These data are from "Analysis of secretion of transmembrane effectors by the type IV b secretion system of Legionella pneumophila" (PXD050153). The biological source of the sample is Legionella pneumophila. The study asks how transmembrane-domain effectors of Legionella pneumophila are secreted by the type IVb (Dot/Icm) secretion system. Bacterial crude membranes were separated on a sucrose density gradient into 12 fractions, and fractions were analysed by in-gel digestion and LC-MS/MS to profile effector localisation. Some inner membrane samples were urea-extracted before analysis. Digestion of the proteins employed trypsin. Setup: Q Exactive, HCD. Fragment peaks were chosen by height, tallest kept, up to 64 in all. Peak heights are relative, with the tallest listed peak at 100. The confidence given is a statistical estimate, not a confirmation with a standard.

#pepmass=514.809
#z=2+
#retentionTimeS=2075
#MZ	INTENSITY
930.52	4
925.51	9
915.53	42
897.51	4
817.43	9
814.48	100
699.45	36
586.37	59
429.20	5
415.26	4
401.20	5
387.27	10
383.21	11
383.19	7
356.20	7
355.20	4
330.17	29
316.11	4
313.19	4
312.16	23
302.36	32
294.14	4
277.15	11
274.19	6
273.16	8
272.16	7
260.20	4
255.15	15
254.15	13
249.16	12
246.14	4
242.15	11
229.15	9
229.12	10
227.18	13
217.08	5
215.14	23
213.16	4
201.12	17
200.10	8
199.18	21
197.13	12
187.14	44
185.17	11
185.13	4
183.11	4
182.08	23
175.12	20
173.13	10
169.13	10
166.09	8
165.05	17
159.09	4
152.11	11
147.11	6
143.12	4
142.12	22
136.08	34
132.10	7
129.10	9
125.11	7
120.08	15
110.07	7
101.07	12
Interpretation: LTDLAQLVR
Reliability: very high
Chemical formula: C45H81N13O14; Theoretical neutral mass: 1027.6026 Da; Explained intensity: 55%; Cleavages seen: 7 of 8; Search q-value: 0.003; Peptide ends: one end was not made by the enzyme
Peak identities: immonium Q (101.07), y1 (175.12), internal LA (185.13), internal LV-CO (185.17), a2 (187.14), b2-H2O (197.13), internal AQ (200.10), internal DL-CO (201.12), internal LV (213.16), b2 (215.14), internal TD (217.08), internal DL (229.12), internal QL (242.15), y2 (274.19), b3-H2O (312.16), internal LAQ (313.19), b3 (330.17), y3 (387.27), internal TDLA (401.20), y5 (586.37), y6 (699.45), y7 (814.48), y8-H2O (897.51), y8 (915.53)